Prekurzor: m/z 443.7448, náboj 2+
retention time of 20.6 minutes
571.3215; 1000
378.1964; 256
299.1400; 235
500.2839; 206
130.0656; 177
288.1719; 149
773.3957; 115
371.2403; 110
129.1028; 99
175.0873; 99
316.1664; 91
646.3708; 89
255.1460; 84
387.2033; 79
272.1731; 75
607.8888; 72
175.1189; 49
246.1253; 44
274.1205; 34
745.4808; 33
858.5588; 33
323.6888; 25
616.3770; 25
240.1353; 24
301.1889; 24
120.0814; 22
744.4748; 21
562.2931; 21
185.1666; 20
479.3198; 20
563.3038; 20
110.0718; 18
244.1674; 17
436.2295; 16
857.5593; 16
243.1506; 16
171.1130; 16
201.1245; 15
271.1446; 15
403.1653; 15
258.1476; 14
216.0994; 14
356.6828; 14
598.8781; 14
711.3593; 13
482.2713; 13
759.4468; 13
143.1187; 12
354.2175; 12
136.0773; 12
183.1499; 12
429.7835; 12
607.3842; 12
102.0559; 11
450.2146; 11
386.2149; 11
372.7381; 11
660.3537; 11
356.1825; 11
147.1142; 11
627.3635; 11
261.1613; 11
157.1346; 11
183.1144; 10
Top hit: LW(ox)AEVPR (prob. 90%)
Backbone bonds with an ion: 6 of 6
Neutral mass: 885.475 Da
Peaks accounted for: y1+ 175.1189; y2+ 272.1731; y3+ 371.2403; y4+ 500.2839; y5+ 571.3215; y6+ 773.3957; b2+ 316.1664; b3+ 387.2033; y2-NH3+ 255.1460; y3-NH3+ 354.2175; y4-H2O+ 482.2713; y6-H2O++ 378.1964; a2+ 288.1719; int. W(ox)A-CO 246.1253; int. W(ox)A 274.1205; int. W(ox)AE 403.1653; imm(E) 102.0559

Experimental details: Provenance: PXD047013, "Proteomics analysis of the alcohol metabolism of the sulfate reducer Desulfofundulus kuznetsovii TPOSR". The sample was obtained from Desulfofundulus sp. TPOSR. Experimental condition: strain: TPOSR (DSM 110707); genome: GCF_011393055.1; material: cells; treatment: lactate (20 mM) as electron donor; time: mid-exponential phase. Protease: trypsin. Run on Orbitrap Exploris 480, fragmented with HCD.